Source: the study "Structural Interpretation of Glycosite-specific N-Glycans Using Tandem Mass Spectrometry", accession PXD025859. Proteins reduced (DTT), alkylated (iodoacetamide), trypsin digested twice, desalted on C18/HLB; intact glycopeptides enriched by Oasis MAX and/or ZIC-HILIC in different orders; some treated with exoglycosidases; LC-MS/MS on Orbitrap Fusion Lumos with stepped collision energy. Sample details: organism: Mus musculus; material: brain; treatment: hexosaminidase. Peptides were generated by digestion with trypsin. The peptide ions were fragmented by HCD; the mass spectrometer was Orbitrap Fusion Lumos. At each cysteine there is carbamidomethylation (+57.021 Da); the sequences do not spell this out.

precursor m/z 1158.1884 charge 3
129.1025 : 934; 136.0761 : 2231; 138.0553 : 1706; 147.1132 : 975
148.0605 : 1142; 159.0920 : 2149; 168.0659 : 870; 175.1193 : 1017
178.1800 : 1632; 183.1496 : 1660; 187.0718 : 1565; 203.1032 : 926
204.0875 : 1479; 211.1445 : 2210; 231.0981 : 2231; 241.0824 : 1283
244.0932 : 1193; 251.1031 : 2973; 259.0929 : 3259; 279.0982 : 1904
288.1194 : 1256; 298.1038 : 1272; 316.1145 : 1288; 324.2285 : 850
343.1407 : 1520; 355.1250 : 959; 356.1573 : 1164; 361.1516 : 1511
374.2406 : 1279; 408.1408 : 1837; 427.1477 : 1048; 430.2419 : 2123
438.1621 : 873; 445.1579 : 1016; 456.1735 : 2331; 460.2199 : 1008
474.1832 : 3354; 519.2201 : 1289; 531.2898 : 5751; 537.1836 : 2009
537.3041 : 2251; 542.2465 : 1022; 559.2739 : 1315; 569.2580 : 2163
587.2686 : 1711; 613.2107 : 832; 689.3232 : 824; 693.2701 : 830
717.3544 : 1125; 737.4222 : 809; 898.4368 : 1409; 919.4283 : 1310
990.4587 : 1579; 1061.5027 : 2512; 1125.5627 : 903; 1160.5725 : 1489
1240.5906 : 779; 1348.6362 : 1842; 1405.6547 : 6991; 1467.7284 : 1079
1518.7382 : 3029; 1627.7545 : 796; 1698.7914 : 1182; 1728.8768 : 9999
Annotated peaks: 537.30 -> y4; 136.08 -> immonium Y; 159.09 -> immonium W; 343.14 -> b3-H2O; 361.15 -> b3; 374.24 -> y3; 1698.79 -> y15; 1467.73 -> y13; 460.22 -> b4; 147.11 -> y1; 129.10 -> y1-H2O; 1125.56 -> y9; 737.42 -> y6; 1627.75 -> y14; 1240.59 -> y10
Proposed peptide: SSWVMTCAYAPSGNYVACGGLDN(deam)ICSIYNLK, probability 85%; alternatively other, probability 15%
PTMs: deamidation on N23
Molecular formula: C150H226N38O49S4
Matched intensity: 17%
Bonds covered: 11 of 30
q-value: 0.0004
Measured neutral mass: 3471.543 Da